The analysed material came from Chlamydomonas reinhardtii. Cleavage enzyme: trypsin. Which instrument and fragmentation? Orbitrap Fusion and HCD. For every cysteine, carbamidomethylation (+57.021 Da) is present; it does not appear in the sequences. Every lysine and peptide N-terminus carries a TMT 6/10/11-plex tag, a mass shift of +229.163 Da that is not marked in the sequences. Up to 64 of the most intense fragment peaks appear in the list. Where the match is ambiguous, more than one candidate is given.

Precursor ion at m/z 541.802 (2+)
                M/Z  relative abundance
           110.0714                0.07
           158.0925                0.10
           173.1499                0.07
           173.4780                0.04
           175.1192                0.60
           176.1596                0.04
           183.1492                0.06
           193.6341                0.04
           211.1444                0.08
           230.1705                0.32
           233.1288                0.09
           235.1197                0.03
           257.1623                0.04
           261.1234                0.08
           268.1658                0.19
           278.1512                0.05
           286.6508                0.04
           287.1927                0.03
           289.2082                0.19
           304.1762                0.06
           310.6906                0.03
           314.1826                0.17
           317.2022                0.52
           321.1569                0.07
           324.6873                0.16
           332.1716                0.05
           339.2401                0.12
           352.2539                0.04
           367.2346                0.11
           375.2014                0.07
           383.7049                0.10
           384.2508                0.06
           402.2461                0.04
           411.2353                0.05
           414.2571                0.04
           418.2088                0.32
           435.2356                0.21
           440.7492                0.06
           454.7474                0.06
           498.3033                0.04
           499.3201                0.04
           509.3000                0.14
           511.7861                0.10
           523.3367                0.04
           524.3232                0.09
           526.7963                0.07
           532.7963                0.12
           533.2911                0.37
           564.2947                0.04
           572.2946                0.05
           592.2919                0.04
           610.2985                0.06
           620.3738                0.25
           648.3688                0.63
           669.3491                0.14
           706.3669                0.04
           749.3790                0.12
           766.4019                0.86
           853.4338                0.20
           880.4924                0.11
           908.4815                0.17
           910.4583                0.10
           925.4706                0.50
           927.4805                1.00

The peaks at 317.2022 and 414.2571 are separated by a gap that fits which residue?
Taking the difference yields 97.0549, in agreement with proline (P), residue mass 97.0528.

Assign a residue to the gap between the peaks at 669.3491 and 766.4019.
A difference of 97.0528 is observed; it matches proline (P), residue mass 97.0528.

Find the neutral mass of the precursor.
The value is 1081.589 Da, the product of (m/z − 1.00728) and 2.

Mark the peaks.
ion	m/z
y1 +R	175.1192
y3 +PY	435.2356
y4 +H	572.2946
y4 2+	286.6508
y5 +P	669.3491
y6 +P	766.4019
y6 2+	383.7049
b1 +S	317.2022
b2 +P	414.2571
b4 +PH	648.3688
b4 2+	324.6873
b6 +PY	908.4815
b6 2+	454.7474
y1-NH3	158.0925
y2-NH3	321.1569
y3-NH3	418.2088
y6-NH3	749.3790
a1	289.2082
a4	620.3738
a6	880.4924
prec-H2O 2+	532.7963
prec-NH3 2+	533.2911
int(PY-CO)	233.1288
int(PH)	235.1197
int(PY)	261.1234
int(PPH)	332.1716
int(PPHPY)	592.2919
immonium H	110.0714
whole tag	230.1705

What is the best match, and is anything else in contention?
SPPHPYR, probability 0.95

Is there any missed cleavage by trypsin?
None were missed.

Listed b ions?
b1, b2, b4 and b6.

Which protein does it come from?
Ion transport domain-containing protein (CHLRE_10g434600v5, A0A2K3DA34), residues 660 to 666.